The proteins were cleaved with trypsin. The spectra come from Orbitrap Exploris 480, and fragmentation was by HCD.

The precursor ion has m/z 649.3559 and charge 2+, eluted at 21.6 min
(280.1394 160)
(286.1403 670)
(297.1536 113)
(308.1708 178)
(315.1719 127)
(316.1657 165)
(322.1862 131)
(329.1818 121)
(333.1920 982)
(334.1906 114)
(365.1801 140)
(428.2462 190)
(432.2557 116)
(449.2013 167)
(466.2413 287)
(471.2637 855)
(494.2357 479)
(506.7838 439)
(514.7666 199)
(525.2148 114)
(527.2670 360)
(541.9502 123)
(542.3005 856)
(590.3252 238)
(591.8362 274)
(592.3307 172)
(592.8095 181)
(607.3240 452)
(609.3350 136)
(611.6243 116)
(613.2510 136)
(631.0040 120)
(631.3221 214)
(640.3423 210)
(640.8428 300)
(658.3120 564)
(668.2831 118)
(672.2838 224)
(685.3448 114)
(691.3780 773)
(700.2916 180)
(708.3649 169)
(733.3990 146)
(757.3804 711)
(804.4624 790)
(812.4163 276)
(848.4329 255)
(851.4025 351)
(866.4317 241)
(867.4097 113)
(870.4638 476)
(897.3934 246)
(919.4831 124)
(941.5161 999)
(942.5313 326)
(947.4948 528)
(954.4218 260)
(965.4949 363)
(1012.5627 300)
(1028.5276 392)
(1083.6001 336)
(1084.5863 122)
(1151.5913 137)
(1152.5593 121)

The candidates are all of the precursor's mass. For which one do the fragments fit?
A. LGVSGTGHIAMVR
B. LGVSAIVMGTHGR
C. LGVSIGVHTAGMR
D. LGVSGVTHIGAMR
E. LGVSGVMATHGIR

Answer: B, LGVSAIVMGTHGR. b and y ions matched to peaks: 4 for A, 9 for B, 4 for C, 4 for D and 4 for E.

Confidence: 0.99
Assigned peaks: 527.2670 is y5 | 658.3120 is y6 | 757.3804 is y7 | 870.4638 is y8 | 941.5161 is y9 | 1028.5276 is y10 | 514.7666 is y10 2+ | 592.8095 is y12 2+ | 428.2462 is b5 | 640.3423 is parent-H2O 2+ | 640.8428 is parent-NH3 2+